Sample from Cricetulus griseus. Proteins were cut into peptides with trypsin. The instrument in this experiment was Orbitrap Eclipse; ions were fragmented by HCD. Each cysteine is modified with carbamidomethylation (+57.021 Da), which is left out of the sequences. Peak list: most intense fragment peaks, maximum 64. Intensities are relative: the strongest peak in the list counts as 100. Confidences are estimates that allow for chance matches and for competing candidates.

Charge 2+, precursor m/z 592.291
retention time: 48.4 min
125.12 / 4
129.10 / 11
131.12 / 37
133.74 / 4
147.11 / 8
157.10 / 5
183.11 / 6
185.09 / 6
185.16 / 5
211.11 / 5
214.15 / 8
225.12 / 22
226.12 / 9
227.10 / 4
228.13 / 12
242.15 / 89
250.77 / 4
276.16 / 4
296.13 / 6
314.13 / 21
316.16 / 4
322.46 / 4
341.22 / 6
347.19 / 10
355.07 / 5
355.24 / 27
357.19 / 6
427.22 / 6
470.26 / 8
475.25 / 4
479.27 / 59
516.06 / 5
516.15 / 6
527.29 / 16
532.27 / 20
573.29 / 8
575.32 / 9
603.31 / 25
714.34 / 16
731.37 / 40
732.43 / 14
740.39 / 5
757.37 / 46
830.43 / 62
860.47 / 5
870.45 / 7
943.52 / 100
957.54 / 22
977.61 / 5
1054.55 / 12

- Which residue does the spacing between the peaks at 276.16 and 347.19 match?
  A gap of 71.03 fits alanine (A), residue mass 71.04.

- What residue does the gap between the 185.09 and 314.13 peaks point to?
  Gap 129.04: glutamate (E), residue mass 129.04.

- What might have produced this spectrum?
  SPELPSPEAEK, high, 99%

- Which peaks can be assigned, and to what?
  757.37 [y7], 314.13 [b3], 129.10 [y1-H2O], 347.19 [y3], 573.29 [y5], 147.11 [y1], 870.45 [y8], 185.09 [b2], 296.13 [b3-H2O], 427.22 [b4], 157.10 [a2], 276.16 [y2]

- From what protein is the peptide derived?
  Mitochondrial disaggregase (Clpb, A0A9J7FLT1), residues 681 to 691 (other genes whose proteins hold it: 2).

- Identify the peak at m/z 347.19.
  m/z 347.19 corresponds to y3, i.e. the last 3 residues (AEK), charge 1+.